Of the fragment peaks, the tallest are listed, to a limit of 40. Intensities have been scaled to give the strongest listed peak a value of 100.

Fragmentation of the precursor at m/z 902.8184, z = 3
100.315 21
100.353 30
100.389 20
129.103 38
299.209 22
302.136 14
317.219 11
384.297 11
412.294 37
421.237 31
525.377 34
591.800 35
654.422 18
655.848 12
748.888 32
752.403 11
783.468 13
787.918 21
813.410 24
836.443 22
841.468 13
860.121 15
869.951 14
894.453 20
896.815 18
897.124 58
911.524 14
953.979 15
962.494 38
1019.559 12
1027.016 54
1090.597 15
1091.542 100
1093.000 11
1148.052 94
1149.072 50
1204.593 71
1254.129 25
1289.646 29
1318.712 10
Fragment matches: 841.468 y_8+, 421.237 y_8++, 591.800 y_11++ +PED, 655.848 y_12++ +K, 748.888 y_13++ +W, 813.410 y_14++ +E, 869.951 y_15++ +I, 962.494 y_17++ +QG, 1027.016 y_18++ +E, 1091.542 y_19++ +E, 836.443 y_22+++ +VLL, 860.121 y_23+++ +A, 299.209 b_3+ +KAV, 412.294 b_4+ +L, 525.377 b_5+ +L, 654.422 b_6+ +E, 783.468 b_7+ +E, 911.524 b_8+ +Q, 953.979 y_17-NH3++, 384.297 a_4+, 896.815 prec-H2O+++
Call: KAVLLEEQGIEWKPEDTARPSGPR
Assignment confidence: near certain, 99%
Next best: n/a
Formula: C119H192N34O38
Mass error: +7.3 ppm
Bond coverage: 14 of 23
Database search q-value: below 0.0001
Order taken from the database: P14-D16, T17-R24
Further peaks fit a co-eluting peptide: TEAANLDASMQKEVGIK (2+, m/z 902.96): 302.136 b_3+, 317.219 y_3+, 1019.559 y_9+, 1090.597 y_10+, 1318.712 y_12+

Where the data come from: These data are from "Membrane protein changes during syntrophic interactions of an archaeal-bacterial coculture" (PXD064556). Species in the dataset: Nitratidesulfovibrio vulgaris str. Hildenborough and Methanococcus maripaludis S2. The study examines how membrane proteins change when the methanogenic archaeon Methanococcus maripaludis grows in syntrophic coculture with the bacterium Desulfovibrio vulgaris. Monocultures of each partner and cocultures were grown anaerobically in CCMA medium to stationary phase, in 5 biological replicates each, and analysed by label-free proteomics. The sample: material: whole cells; medium: CCMA medium, anaerobic, 37 °C; time: stationary phase. The peptides come from proteins digested with trypsin. The peptide ions were fragmented by HCD; the mass spectrometer was Orbitrap Exploris 480.